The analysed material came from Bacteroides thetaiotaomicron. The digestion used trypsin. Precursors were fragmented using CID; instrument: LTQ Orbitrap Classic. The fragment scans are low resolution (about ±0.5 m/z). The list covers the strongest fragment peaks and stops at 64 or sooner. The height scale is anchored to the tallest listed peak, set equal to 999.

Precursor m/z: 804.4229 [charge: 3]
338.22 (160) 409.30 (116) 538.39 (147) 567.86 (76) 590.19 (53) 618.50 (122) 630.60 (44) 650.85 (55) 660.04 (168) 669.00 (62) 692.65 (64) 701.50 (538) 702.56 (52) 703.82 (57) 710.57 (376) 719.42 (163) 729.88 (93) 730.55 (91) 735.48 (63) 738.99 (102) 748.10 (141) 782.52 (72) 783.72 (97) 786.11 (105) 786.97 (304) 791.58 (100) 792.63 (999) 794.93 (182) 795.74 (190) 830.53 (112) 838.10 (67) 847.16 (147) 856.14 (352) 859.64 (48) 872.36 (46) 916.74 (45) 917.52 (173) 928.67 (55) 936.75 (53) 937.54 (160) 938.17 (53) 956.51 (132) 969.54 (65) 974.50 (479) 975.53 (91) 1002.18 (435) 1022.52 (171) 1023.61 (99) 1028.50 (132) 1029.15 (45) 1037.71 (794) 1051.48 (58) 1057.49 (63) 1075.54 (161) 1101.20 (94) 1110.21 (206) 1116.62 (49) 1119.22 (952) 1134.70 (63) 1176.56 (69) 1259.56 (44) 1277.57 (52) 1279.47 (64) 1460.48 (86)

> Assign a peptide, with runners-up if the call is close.
TPAVAGKPLTVVTTTGSEYEAYR - probable

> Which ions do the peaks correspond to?
338.22 [y2+]; 409.30 [y3+]; 538.39 [y4+]; 567.86 [b12++]; 618.50 [b13++]; 660.04 [b14-H2O++]; 669.00 [b14++]; 701.50 [y5+]; 702.56 [y5+ isotope]; 710.57 [b15-H2O++]; 719.42 [b15++]; 748.10 [b16++]; 782.52 [b17-H2O++]; 791.58 [b17++]; 830.53 [y6+]; 847.16 [b18-H2O++]; 856.14 [b18++]; 917.52 [y7+]; 928.67 [b19-H2O++]; 936.75 [b10+]; 937.54 [b19++]; 956.51 [y8-H2O+]; 974.50 [y8+]; 975.53 [y8+ isotope]; 1002.18 [b20++]; 1037.71 [b21++]; 1057.49 [y9-H2O+]; 1075.54 [y9+]; 1110.21 [b22-H2O++]; 1119.22 [b22++]; 1134.70 [b12+]; 1176.56 [y10+]; 1277.57 [y11+]

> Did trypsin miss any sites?
It has none.

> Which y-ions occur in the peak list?
y2, y3, y4, y5, y6, y7, y8, y9, y10 and y11.